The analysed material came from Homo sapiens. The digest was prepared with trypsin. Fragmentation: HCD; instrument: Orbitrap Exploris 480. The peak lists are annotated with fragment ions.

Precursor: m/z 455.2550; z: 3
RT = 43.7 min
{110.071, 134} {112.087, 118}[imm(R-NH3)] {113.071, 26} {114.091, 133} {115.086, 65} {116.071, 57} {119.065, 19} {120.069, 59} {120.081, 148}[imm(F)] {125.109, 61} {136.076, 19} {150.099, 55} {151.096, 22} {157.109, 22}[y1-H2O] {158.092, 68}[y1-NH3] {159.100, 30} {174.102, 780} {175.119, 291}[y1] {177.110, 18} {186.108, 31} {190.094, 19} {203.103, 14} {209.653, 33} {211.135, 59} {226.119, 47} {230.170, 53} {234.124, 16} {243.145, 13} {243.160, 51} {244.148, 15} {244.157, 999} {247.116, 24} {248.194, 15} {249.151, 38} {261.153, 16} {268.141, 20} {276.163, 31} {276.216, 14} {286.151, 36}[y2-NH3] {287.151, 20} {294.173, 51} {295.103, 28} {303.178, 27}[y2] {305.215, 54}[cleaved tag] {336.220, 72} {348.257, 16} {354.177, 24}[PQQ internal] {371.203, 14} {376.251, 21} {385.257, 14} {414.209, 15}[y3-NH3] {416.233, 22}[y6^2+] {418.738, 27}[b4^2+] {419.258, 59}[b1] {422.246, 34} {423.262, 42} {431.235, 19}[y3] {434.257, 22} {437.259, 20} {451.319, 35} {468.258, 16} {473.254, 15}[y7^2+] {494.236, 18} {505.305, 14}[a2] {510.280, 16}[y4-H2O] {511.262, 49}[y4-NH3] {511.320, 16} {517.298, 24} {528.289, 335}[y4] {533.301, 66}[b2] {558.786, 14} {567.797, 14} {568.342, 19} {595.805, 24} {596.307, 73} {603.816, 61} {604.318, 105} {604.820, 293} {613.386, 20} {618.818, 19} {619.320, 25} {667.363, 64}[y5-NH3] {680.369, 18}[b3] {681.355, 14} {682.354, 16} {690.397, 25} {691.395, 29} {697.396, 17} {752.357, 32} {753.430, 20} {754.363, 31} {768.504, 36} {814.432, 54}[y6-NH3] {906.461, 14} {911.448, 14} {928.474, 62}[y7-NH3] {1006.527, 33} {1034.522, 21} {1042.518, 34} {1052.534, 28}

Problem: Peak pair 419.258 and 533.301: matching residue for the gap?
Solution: Measured gap 114.043 versus residue mass 114.043: a match to asparagine (N).

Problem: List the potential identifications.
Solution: [+304.2071]-NNFRPQQR (high, 99%)

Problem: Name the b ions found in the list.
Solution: b1, b2, b3 and b4.

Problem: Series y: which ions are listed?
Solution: y1, y2, y3, y4, y6 and y7.

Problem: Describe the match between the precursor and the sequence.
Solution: Calculated m/z 455.2553 implies an error of -0.7 ppm.

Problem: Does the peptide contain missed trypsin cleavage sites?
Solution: The peptide contains none.